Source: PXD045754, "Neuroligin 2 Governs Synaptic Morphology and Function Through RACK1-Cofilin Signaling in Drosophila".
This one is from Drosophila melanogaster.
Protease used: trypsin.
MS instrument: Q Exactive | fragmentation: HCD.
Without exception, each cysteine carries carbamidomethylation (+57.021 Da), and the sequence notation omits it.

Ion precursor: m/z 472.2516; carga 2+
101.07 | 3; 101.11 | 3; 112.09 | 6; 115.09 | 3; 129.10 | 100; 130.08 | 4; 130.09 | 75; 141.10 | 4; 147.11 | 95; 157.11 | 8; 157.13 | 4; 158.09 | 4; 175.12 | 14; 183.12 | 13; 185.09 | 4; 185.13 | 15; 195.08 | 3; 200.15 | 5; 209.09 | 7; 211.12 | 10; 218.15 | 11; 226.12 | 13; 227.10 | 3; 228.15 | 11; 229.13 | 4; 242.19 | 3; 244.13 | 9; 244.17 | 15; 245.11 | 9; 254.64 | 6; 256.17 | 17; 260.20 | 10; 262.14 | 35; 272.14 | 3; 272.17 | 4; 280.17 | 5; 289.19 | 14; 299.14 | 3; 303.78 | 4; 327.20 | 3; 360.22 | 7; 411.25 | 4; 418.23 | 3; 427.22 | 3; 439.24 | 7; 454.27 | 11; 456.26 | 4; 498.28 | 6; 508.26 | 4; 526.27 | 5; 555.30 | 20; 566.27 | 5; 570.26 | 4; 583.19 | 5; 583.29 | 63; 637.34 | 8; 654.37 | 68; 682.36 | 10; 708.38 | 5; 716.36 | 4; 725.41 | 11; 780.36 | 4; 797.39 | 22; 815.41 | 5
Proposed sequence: RAPGGSGVDK
Confidence: 0.99
Not ruled out: n/a
Modified residues: none; Formula: C38H66N14O14; Share of listed intensity explained: 71%; Bonds covered: 6 of 9; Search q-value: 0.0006; Stretches of unproven order: R1-A2, P3-G5
Explained peaks:
* 147.11 = y(1)
* 262.14 = y(2)
* 418.23 = y(4)
* 716.36 = y(8)
* 228.15 = b(2)
* 439.24 = b(5)
* 526.27 = b(6)
* 583.29 = b(7)
* 682.36 = b(8)
* 797.39 = b(9)
* 129.10 = y(1)-H2O
* 130.09 = y(1)-NH3
* 244.13 = y(2)-H2O
* 245.11 = y(2)-NH3
* 211.12 = b(2)-NH3
* 508.26 = b(6)-H2O
* 254.64 = b(6)-H2O++
* 566.27 = b(7)-NH3
* 780.36 = b(9)-NH3
* 200.15 = a(2)
* 411.25 = a(5)
* 498.28 = a(6)
* 555.30 = a(7)
* 654.37 = a(8)
* 226.12 = internal APG
* 299.14 = internal PGGS
* 101.11 = immonium K
* 112.09 = immonium R-NH3